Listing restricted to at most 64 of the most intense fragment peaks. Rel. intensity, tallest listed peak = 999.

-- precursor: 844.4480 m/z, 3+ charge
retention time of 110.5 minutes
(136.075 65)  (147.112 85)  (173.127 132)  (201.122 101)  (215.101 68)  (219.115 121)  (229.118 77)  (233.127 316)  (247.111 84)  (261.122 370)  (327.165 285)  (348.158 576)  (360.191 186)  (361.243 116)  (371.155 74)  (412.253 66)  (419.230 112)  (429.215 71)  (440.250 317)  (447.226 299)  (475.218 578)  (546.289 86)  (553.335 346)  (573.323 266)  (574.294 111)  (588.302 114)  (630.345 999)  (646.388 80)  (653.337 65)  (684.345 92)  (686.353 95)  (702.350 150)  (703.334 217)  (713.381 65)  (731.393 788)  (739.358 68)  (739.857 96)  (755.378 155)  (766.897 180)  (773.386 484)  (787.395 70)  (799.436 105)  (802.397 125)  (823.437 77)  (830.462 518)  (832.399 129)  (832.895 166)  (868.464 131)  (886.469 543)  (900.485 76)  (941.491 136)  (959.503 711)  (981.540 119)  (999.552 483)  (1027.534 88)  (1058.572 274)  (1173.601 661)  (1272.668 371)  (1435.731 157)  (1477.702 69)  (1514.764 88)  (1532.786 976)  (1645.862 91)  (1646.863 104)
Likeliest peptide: SLM[+15.9949]VPSAAILPYVDVEVTGPDTLK, probability 0.99
Modifications: oxidation on M3; Molecular formula: C114H187N25O37S; Monoisotopic mass: 2530.3240 Da; Precursor error: -0.7 ppm; Share of listed intensity explained: 89%; Bond coverage: 18 of 23; From protein: Formin FRM1 (FRM1, S8F5G6); Observed mass: 2530.322 Da; Residues the ladder does not order: S1-L2, P5-A7, P20-D21, T22-L23
Fragment annotation: 136.075 = immonium Y, 147.112 = y1, 173.127 = a2, 201.122 = b2, 215.101 = internal VD, 219.115 = internal M[+15.9949]V-CO, 229.118 = internal VE, 233.127 = internal PY-CO, 247.111 = internal M[+15.9949]V, 261.122 = internal PY, 327.165 = internal PSAA, 348.158 = b3, 360.191 = internal PYV, 361.243 = y3, 371.155 = internal TGPD, 419.230 = a4, 429.215 = b4-H2O, 440.250 = internal PSAAI, 447.226 = b4, 475.218 = internal PYVD, 553.335 = internal PSAAIL, 573.323 = y5, 630.345 = y6, 702.350 = b7, 703.334 = internal PYVDVE, 713.381 = y7-H2O, 731.393 = y7, 755.378 = b8-H2O, 766.897 = y14^2, 773.386 = b8, 823.437 = y15^2, 830.462 = y8, 868.464 = b9-H2O, 886.469 = b9, 941.491 = y9-H2O, 959.503 = y9, 981.540 = b10-H2O, 999.552 = b10, 1058.572 = y10, 1173.601 = y11, 1272.668 = y12, 1435.731 = y13, 1514.764 = y14-H2O, 1532.786 = y14, 1645.862 = y15, 1646.863 = y15 M+1

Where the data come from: Sample species: Toxoplasma gondii ME49. Peptides were produced with trypsin as the protease. For these measurements the instrument was Orbitrap Eclipse.